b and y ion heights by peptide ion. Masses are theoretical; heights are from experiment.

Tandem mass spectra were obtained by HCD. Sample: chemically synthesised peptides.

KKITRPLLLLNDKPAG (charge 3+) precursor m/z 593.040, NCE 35
{244.1292, 100} <y3>
{129.1022, 89} <b2++>
{532.3712, 12} <b9++>
{703.4481, 12} <b12++>
{760.9616, 12} <y14++>
{825.0091, 8} <y15++>
{475.8291, 7} <b8++>
{1063.7350, 7} <b9>
{257.1972, 6} <b2>
{372.2242, 6} <y4>
{588.9131, 6} <b10++>
{1405.8889, 6} <b12>
{601.2940, 5} <y6>
{950.6509, 5} <b8>
{1150.6830, 5} <y11>
{704.4196, 4} <y13++>
{714.3781, 4} <y7>
{370.2813, 3} <b3>
{645.9346, 3} <b11++>
{767.4956, 3} <b13++>
{1176.8191, 3} <b10>
{147.0764, 2} <y2>
{419.2871, 2} <b7++>
{487.2511, 2} <y5>
{627.4301, 2} <b5>
{827.4622, 2} <y8>
{837.5669, 2} <b7>
{1290.8621, 2} <b11>
{314.2187, 1} <b5++>

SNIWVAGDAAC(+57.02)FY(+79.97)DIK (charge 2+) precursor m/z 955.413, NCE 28
{1310.5123, 100} <y11>
{1239.4752, 54} <y10>
{1409.5807, 45} <y12>
{315.1663, 44} <b3>
{202.0822, 42} <b2>
{501.2456, 31} <b4>
{1067.4268, 23} <y8>
{600.3140, 19} <b5>
{996.3896, 16} <y7>
{1595.6600, 13} <y13>
{925.3525, 12} <y6>
{1182.4537, 12} <y9>
{671.3511, 11} <b6>
{147.1128, 7} <y1>
{260.1969, 6} <y2>
{618.2535, 6} <y4>
{765.3219, 5} <y5>
{798.3336, 5} <y13++>

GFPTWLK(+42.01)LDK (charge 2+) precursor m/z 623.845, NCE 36
{844.4927, 100} <y6>
{945.5404, 90} <y7>
{545.3293, 63} <y4>
{658.4134, 61} <y5>
{521.8002, 48} <y8++>
{1042.5931, 42} <y8>
{375.2238, 24} <y3>
{262.1397, 21} <y2>
{147.1128, 17} <y1>
{205.0972, 10} <b2>
{422.7500, 1} <y6++>

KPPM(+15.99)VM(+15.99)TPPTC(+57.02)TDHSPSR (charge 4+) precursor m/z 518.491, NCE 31
{627.7802, 100} <y11++>
{579.2538, 86} <y10++>
{583.2947, 23} <y5>
{418.8559, 20} <y11+++>
{446.2358, 18} <y4>
{569.3116, 18} <b5>
{359.2037, 15} <y3>
{470.2432, 14} <b4>
{678.3041, 13} <y12++>
{817.3947, 13} <b7>
{530.7275, 12} <y9++>
{799.3693, 12} <y7>
{175.1190, 10} <y1>
{226.1550, 8} <b2>
{358.6771, 8} <b6++>
{716.3470, 8} <b6>
{480.2036, 7} <y8++>
{1157.5004, 7} <y10>
{400.1883, 6} <y7++>
{698.3217, 6} <y6>
{959.4000, 6} <y8>
{1060.4476, 6} <y9>
{292.1510, 3} <y5++>
{615.9358, 3} <y16+++>
{386.5050, 2} <y10+++>
{409.2010, 2} <b7++>